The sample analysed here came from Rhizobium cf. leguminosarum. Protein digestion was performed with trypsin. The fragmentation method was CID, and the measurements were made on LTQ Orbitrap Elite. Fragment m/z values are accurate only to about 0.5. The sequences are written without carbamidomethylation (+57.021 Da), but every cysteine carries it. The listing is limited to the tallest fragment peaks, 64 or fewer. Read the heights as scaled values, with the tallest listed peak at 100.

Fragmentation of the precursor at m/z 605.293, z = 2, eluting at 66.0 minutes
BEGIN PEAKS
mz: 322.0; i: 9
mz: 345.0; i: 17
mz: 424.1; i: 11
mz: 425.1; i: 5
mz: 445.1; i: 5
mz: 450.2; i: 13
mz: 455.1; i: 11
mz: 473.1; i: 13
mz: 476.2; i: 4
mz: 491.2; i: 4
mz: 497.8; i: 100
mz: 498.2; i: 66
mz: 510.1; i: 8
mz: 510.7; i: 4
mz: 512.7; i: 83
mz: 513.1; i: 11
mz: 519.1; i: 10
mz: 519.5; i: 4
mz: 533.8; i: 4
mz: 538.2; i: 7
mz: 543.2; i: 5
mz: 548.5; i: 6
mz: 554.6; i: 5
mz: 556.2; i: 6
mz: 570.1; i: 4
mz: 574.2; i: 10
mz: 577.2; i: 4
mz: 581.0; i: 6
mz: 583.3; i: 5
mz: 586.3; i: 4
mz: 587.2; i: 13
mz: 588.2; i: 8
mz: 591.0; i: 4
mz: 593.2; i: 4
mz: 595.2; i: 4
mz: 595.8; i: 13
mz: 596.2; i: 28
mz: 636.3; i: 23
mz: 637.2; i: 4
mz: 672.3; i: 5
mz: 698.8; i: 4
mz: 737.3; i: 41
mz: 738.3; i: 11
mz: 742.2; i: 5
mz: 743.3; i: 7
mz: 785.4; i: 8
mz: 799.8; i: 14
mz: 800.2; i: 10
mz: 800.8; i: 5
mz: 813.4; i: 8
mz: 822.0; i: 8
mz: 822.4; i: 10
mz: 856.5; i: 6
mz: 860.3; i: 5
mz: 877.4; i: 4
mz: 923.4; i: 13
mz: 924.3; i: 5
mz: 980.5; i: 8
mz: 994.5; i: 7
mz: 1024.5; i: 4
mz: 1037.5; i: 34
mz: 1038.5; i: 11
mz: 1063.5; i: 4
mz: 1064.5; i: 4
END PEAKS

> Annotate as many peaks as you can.
322.0 [y2], 450.2 [y3], 636.3 [y4], 737.3 [y5], 923.4 [y6], 980.5 [y7], 1037.5 [y8], 519.1 [y8 2+], 473.1 [b5], 574.2 [b6], 455.1 [b5-H2O], 556.2 [b6-H2O], 742.2 [b7-H2O], 445.1 [a5], 860.3 [a8], 596.2 [precursor-H2O 2+], 637.2 [y4 13C], 738.3 [y5 13C], 924.3 [y6 13C], 1038.5 [y8 13C]

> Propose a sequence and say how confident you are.
TAGGWTWQFR
Assignment confidence: 0.99

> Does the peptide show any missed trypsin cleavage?
None were missed.

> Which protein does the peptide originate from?
Metallophosphoesterase family protein (HLI17_29120, A0A7Y2W8Z9, Rhizobium laguerreae), residues 206 to 215.

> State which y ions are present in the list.
y2, y3, y4, y5, y6, y7 and y8.